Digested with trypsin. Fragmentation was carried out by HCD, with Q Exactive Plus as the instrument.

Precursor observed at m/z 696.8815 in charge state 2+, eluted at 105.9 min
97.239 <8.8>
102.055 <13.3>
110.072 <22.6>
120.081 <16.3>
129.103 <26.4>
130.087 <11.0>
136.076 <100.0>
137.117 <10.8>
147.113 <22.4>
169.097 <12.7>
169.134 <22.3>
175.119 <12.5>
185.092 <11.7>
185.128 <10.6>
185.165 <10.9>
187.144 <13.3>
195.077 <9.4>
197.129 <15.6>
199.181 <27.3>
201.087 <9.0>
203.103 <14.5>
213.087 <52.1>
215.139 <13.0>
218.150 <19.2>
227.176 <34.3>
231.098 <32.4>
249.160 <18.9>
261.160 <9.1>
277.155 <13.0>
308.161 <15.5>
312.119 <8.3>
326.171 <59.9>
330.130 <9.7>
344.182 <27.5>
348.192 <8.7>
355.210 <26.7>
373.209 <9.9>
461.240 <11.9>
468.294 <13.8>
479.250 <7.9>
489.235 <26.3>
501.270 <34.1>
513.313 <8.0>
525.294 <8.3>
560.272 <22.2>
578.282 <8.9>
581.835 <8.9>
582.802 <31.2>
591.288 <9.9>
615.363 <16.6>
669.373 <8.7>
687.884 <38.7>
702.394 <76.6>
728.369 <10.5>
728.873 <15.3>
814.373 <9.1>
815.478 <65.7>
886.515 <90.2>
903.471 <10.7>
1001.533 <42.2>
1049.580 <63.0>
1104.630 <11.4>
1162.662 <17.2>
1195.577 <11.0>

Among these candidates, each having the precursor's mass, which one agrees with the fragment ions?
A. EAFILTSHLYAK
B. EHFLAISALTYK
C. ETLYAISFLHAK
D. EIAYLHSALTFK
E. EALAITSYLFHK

C - ETLYAISFLHAK. b and y ions with a match: 4 for A, 1 for B, 15 for C, 1 for D and 2 for E.

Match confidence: 0.99
What each peak is:
mz,ion
136.076,immonium Y
886.515,y8+
702.394,y6+
815.478,y7+
1049.580,y9+
326.171,b3-H2O+
213.087,b2-H2O+
231.098,b2+
344.182,b3+
355.210,y3+
129.103,y1-H2O+
489.235,b4-H2O+
110.072,immonium H
147.113,y1+
560.272,b5-H2O+
218.150,y2+
249.160,int. LY-CO
1162.662,y10+
615.363,y5+
120.081,immonium F
197.129,int. TL-H2O
203.103,a2+
468.294,y4+
102.055,a1+
187.144,int. TL-CO
215.139,int. TL
277.155,int. LY
130.087,y1-NH3+
185.128,int. AI
261.160,int. FL
581.835,y10++
578.282,b5+
348.192,int. LYA
525.294,y9++